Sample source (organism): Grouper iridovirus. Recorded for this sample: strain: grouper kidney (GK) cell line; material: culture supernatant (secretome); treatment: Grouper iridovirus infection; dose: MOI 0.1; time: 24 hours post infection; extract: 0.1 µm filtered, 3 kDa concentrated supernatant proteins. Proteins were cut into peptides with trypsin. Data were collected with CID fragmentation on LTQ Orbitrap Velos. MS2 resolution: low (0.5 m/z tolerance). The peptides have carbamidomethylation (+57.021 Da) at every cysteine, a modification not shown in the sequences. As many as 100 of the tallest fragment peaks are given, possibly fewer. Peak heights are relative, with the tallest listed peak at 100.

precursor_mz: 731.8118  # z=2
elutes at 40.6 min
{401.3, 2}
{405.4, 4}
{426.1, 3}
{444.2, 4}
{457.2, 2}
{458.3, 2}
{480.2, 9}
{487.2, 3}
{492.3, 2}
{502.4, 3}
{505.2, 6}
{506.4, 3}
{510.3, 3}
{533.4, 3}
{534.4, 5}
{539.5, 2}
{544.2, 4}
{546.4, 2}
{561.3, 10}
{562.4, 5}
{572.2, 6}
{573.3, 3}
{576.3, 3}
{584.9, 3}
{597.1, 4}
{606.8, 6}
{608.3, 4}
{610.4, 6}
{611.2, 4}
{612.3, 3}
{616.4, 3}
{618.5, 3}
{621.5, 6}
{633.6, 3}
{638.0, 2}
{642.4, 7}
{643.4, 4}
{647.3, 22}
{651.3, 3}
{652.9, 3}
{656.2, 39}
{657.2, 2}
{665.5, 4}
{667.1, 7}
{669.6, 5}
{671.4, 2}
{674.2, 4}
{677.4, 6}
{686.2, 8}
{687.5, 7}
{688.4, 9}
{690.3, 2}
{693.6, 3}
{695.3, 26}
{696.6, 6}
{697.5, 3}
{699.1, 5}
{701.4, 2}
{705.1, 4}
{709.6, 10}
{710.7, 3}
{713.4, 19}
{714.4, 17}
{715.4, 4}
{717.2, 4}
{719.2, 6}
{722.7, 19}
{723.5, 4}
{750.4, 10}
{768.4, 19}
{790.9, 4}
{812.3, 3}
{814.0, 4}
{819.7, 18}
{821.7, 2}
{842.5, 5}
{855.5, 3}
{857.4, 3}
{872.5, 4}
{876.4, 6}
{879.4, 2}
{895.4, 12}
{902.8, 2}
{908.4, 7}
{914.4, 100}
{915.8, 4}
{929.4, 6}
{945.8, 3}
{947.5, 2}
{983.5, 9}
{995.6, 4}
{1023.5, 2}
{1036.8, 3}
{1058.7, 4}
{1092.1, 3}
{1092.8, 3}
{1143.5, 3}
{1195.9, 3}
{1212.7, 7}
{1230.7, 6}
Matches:
* YLQESFSQCSVD (high)
Mods: only the fixed ones
Chemical formula: C62H91N15O24S
Calculated mass: 1461.6082 Da
Protein: Ig-like domain-containing protein (GIV14, Q5GAK2)
Protein positions: 343-354
Species: Grouper iridovirus
Measured neutral mass: 1461.609 Da
Specificity: one end was not made by the enzyme
Interpreted peaks:
695.3 y6
768.4 b6
722.7 precursor-H2O²⁺
750.4 b6-H2O
983.5 b8
480.2 y4
929.4 y8
534.4 b4
608.3 y5
1143.5 b9
855.5 b7